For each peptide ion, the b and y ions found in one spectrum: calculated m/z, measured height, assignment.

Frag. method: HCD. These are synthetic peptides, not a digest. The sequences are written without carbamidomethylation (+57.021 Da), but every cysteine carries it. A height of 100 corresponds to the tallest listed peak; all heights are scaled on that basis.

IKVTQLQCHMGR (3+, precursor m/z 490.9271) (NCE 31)
-----
[175.119,14] = y1
[232.140,21] = y2
[242.186,26] = b2
[250.624,5] = y4^2+
[330.639,5] = y5^2+
[341.255,11] = b3
[363.181,23] = y3
[394.668,4] = y6^2+
[451.210,24] = y7^2+
[500.240,24] = y4
[515.240,19] = y8^2+
[565.763,91] = y9^2+
[570.361,4] = b5
[615.298,100] = y10^2+
[648.831,1] = b11^2+
[660.270,44] = y5
[679.345,40] = y11^2+
[788.329,41] = y6
[901.413,39] = y7
[1029.472,16] = y8
[1130.519,6] = y9
-----

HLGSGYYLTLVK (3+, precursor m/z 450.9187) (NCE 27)
-----
[147.113,24] = y1
[246.181,28] = y2
[251.150,20] = b2
[359.265,11] = y3
[452.225,72] = b5
[460.313,77] = y4
[573.397,68] = y5
[607.345,9] = y11^2+
[615.289,100] = b6
[736.460,42] = y6
[778.352,26] = b7
-----

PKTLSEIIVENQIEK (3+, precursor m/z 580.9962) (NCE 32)
-----
[147.113,22] = y1
[226.155,11] = b2
[259.153,1] = y4^2+
[276.155,9] = y2
[327.203,3] = b3
[328.684,5] = b6^2+
[385.226,16] = b7^2+
[389.239,11] = y3
[430.230,8] = y7^2+
[440.287,6] = b4
[441.768,4] = b8^2+
[486.772,4] = y8^2+
[491.303,1] = b9^2+
[517.298,7] = y4
[527.319,3] = b5
[612.845,1] = b11^2+
[631.341,39] = y5
[656.361,44] = b6
[676.875,1] = b12^2+
[733.417,3] = b13^2+
[760.384,83] = y6
[769.445,91] = b7
[797.938,1] = b14^2+
[822.464,2] = y14^2+
[859.452,100] = y7
[882.529,29] = b8
[972.536,29] = y8
[981.598,4] = b9
[1085.620,2] = y9
-----

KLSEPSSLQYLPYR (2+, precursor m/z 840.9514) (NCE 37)
-----
[175.119,12] = y1
[242.186,10] = b2
[329.218,3] = b3
[338.182,1] = y2
[435.235,27] = y3
[458.261,5] = b4
[548.319,9] = y4
[612.325,3] = y10^2+
[711.382,12] = y5
[839.441,12] = y6
[842.462,1] = b8
[952.525,8] = y7
[970.520,1] = b9
[1039.557,10] = y8
[1126.589,13] = y9
[1133.584,1] = b10
[1223.642,100] = y10
[1246.668,1] = b11
[1352.684,10] = y11
[1439.717,46] = y12
[1552.801,16] = y13
-----

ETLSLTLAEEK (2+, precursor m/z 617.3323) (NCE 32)
-----
[147.113,8] = y1
[231.098,21] = b2
[276.155,21] = y2
[344.182,4] = b3
[405.198,14] = y3
[431.214,3] = b4
[476.235,41] = y4
[589.319,35] = y5
[690.367,98] = y6
[803.451,53] = y7
[890.483,100] = y8
[1003.567,43] = y9
[1104.615,3] = y10
-----

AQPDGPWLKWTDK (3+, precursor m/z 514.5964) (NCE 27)
-----
[147.113,2] = y1
[200.103,19] = b2
[262.140,1] = y2
[339.184,1] = y5^2+
[363.187,1] = y3
[537.293,1] = y8^2+
[549.267,2] = y4
[565.803,14] = y9^2+
[623.317,4] = y10^2+
[640.825,1] = b11^2+
[671.843,100] = y11^2+
[677.362,2] = y5
[790.446,1] = y6
[976.525,1] = y7
[1073.578,1] = y8
[1130.599,2] = y9
[1245.626,1] = y10
-----

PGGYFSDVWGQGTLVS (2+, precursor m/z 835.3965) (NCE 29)
-----
[155.081,7] = b2
[205.118,34] = y2
[212.103,17] = b3
[375.166,35] = b4
[522.235,38] = b5
[609.267,21] = b6
[724.294,69] = b7
[823.362,100] = b8
[847.431,8] = y8
[1009.441,60] = b9
[1066.463,19] = b10
[1194.521,11] = b11
[1251.543,7] = b12
[1352.591,28] = b13
[1465.675,7] = b14
-----